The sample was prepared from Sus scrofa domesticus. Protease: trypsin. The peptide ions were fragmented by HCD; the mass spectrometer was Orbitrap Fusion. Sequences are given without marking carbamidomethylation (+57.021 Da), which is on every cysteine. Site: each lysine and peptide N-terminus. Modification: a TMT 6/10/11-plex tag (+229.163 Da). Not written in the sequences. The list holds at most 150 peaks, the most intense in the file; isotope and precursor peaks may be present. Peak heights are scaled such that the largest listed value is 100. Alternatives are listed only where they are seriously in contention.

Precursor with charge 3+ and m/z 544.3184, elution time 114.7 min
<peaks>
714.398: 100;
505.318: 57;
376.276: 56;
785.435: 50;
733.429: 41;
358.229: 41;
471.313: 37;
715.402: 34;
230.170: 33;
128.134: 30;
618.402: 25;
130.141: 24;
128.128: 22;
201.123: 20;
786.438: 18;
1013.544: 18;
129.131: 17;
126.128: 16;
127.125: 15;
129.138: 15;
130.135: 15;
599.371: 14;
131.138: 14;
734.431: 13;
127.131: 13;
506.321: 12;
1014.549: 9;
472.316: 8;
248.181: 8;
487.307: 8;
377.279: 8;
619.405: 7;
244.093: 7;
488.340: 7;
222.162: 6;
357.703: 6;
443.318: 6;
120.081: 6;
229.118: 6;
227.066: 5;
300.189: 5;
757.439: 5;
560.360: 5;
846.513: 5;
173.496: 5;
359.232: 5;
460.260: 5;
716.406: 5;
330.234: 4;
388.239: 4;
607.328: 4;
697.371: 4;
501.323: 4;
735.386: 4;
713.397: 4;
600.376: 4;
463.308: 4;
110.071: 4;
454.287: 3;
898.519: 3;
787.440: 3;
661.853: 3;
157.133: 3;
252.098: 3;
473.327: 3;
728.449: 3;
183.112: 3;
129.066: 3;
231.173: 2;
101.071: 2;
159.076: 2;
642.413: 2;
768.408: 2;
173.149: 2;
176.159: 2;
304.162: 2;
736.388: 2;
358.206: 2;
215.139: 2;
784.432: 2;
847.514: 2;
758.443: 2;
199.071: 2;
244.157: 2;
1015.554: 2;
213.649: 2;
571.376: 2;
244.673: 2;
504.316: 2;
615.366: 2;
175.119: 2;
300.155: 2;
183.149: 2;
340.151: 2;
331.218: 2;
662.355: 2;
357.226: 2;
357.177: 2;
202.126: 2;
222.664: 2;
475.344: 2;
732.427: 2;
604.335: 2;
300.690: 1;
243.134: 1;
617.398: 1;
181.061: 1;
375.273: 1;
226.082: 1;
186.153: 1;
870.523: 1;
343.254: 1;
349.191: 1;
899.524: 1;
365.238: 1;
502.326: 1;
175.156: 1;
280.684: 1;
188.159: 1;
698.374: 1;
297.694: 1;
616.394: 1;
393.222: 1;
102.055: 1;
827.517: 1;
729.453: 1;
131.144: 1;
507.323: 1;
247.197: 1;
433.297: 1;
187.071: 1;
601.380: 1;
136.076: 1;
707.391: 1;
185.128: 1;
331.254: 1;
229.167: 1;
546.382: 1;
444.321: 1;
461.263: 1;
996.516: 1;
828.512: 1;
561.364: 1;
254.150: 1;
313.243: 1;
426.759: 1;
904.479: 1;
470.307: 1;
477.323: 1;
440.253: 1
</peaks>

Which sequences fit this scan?
QIQDAIDLEK
Estimated confidence: secure, 99%

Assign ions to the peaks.
101.071 immonium Q, 102.055 immonium E, 126.128 tag reporter, 127.125 tag reporter, 127.131 tag reporter, 128.128 tag reporter, 128.134 tag reporter, 129.131 tag reporter, 129.138 tag reporter, 130.135 tag reporter, 130.141 tag reporter, 131.138 tag reporter, 131.144 tag reporter, 157.133 internal AI-CO, 159.076 internal DA-CO, 185.128 internal AI, 187.071 internal DA, 201.123 internal ID-CO, 202.126 internal ID-CO M+1, 215.139 internal LE-CO, 229.118 internal ID, 230.170 tag ion, 231.173 tag ion M+1, 243.134 internal LE, 244.093 internal QD, 244.157 y2-H2O++, 300.155 internal DAI, 330.234 a1, 357.177 internal IQD, 358.229 b1, 359.232 b1 M+1, 376.276 y1, 377.279 y1 M+1, 443.318 a2, 444.321 a2 M+1, 454.287 b2-NH3, 471.313 b2, 472.316 b2 M+1, 487.307 y2-H2O, 505.318 y2, 506.321 y2 M+1, 507.323 y2 M+2, 571.376 a3, 599.371 b3, 600.376 b3 M+1, 601.380 b3 M+2, 618.402 y3, 619.405 y3 M+1, 697.371 b4-NH3, 698.374 b4-NH3 M+1, 714.398 b4, 715.402 b4 M+1, 716.406 b4 M+2, 733.429 y4, 734.431 y4 M+1, 757.439 a5, 758.443 a5 M+1, 768.408 b5-NH3, 785.435 b5, 786.438 b5 M+1, 787.440 b5 M+2, 846.513 y5, 847.514 y5 M+1, 870.523 a6, 898.519 b6, 899.524 b6 M+1, 996.516 b7-NH3, 1013.544 b7, 1014.549 b7 M+1, 1015.554 b7 M+2

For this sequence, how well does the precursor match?
Computed m/z 544.3187, giving -0.6 ppm error.

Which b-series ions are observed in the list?
b1, b2, b3, b4, b5, b6 and b7.

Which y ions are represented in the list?
y1, y2, y3, y4 and y5.